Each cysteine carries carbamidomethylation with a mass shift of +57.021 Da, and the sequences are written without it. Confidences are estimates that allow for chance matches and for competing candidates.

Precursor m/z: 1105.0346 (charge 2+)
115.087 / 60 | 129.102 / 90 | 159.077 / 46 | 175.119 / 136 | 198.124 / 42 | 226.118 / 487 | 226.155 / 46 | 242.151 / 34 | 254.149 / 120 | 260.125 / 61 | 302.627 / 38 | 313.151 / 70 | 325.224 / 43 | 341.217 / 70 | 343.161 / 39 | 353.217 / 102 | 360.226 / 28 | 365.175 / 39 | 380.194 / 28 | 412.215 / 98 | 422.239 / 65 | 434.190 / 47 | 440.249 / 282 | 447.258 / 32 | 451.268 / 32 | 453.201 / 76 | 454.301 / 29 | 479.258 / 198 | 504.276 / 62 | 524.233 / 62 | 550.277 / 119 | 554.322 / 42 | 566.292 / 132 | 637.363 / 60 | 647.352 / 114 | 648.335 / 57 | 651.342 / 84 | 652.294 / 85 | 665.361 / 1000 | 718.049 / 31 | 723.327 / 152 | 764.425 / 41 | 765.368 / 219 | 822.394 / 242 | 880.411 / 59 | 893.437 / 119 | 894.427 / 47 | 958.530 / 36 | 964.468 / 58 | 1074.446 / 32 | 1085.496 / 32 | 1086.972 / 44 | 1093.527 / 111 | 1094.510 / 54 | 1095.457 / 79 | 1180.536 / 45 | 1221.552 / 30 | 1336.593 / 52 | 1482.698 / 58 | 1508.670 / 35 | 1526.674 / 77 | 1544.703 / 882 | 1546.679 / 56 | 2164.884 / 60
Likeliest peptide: VSPQPGVPPEEAGAAVAAESSTGT (confidence 90%)
Modified residues: none; Formula: C93H149N25O37; Precursor error: +0.0 ppm; Matched intensity: 62%; Backbone bonds with an ion: 8 of 23; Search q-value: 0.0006; Observed mass: 2208.055 Da; Order not fixed by the main ion series: V1-Q4, P5-G6, P8-E10, E11-G13, A17-T24
Explained peaks: 159.077 y2-H2O; 198.124 int PQ-CO; 226.118 int PQ; 242.151 int AAV; 254.149 int PGV; 260.125 y3-H2O; 313.151 int SPQ; 380.194 int PQPG; 412.215 b4; 434.190 y5-H2O; 453.201 int PPEE; 479.258 int PQPGV; 524.233 int PPEEA; 566.292 b6; 637.363 a7; 647.352 b7-H2O; 648.335 b7-NH3; 665.361 b7; 723.327 y8; 822.394 y9; 893.437 y10; 964.468 y11; 1221.552 y14; 1526.674 y17-H2O; 1544.703 y17

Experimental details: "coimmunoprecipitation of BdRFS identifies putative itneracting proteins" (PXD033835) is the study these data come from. The sample was prepared from Brachypodium distachyon. The sample: material: leaf; health: healthy; extract: co-immunoprecipitation eluate, in-gel trypsin digest. Proteolysis: trypsin. The instrument was Q Exactive HF. Note that fragments of known charge are reported as if singly charged.